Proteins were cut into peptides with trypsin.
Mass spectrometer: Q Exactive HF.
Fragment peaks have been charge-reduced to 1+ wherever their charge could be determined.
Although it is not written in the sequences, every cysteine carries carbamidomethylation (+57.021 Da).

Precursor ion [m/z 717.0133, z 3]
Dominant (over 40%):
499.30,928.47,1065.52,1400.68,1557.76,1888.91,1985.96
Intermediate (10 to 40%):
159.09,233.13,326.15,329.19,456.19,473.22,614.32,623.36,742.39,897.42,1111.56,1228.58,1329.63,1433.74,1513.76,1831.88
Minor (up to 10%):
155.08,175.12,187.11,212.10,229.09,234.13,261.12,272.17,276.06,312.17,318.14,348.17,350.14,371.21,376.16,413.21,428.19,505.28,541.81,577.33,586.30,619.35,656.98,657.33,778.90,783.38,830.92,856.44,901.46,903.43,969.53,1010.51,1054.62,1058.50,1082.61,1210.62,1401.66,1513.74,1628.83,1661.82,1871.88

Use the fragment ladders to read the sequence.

Precursor (3+) at m/z 717.0133: neutral mass 2148.018 Da.

y ions in order from the C-terminus, measured from water plus a proton (19.018):
y1 175.12: +156.10 = R
y3 329.19: +154.07 = maybe G + P; order not shown
y5 499.30: +170.11 = maybe A + V, or G + L/I; order not shown
y6 614.32: +115.02 = D
y7 742.39: +128.07 = Q
y8 928.47: +186.08 = W
y9 1065.52: +137.05 = H
y10 1228.58: +163.06 = Y
y11 1329.63: +101.05 = T
y12 1400.68: +71.05 = A
y13 1513.76: +113.08 = L/I
y 1831.88: +318.12 = a stretch that the mass alone does not identify
y 1888.91: +57.03 = G
y 1985.96: +97.05 = P
From: last y ion; to: whole peptide (MH+); difference: 163.07 = Y

Starting from a proton (1.007), the b series reads from the N-terminus:
b2 261.12: +260.11 = maybe L/I + M(+15.99), or P + Y; order not shown
b3 318.14: +57.02 = G

That gives YPG[318.12 Da]LATYHWQD[170.11 Da][154.07 Da]R; these steps do not settle the rest. L is written for L/I.

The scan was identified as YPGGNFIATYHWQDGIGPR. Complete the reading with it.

318.12 Da is GNF, whose residues add up to 318.133.
170.11 Da is GI, whose residues add up to 170.106.
154.07 Da is GP, whose residues add up to 154.074.
Calculated mass 2148.018 Da; observed 2148.018 Da.

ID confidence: 99%
What each peak is:
ion	m/z
internal PG	155.08
imm. W	159.09
y1	175.12
internal PGG	212.10
internal GGN	229.09
a2	233.13
b2	261.12
y3-NH3	312.17
b3	318.14
internal PGGN	326.15
y3	329.19
internal GGNF	376.16
internal ATYH	473.22
y5	499.30
internal PGGNFI	586.30
y6	614.32
y7	742.39
y14++	830.92
b9-H2O	903.43
y8	928.47
y9	1065.52
y10	1228.58
y11	1329.63
y12	1400.68
y13	1513.76
y16	1831.88
y17-NH3	1871.88
y17	1888.91
y18	1985.96